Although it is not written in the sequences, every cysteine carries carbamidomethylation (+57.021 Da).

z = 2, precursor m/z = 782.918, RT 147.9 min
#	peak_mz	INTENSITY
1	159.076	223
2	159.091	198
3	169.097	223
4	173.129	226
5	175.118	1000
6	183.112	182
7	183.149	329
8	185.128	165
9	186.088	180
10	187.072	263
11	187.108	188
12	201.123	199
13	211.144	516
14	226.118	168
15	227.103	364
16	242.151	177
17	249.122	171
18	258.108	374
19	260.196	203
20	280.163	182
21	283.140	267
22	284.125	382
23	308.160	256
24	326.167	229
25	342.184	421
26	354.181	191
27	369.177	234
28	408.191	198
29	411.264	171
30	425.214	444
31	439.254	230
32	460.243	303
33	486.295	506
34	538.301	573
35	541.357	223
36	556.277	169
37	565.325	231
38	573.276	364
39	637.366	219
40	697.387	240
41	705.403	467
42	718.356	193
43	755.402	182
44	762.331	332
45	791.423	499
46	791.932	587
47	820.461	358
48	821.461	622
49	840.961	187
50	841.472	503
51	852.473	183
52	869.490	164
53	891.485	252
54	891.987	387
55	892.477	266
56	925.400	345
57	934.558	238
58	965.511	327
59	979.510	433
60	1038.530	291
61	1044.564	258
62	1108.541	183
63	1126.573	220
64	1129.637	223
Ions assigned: 260.196 y2 | 308.160 b3-18 | 326.167 b3 | 439.254 b4 | 486.295 y4 | 892.477 y8 | 979.510 y9 | 1126.573 y10
Call: [Gln->pyro-Glu]-QTLLFSATFSPEIK, probability 0.90
PTMs: cyclisation to pyroglutamate on the N-terminus
Elemental formula: C74H113N15O22
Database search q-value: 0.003
Observed mass: 1563.821 Da
Residues the ladder does not order: Q1-L3, A7-S10, P11-E12, I13-K14

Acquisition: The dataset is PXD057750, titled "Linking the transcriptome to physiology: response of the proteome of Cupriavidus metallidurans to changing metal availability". Sample from Cupriavidus metallidurans CH34. The sample: medium: Tris-buffered mineral salt medium with sodium gluconate. Peptides were produced with trypsin as the protease. For these measurements the instrument was Orbitrap Exploris 480 and fragmentation was done by HCD.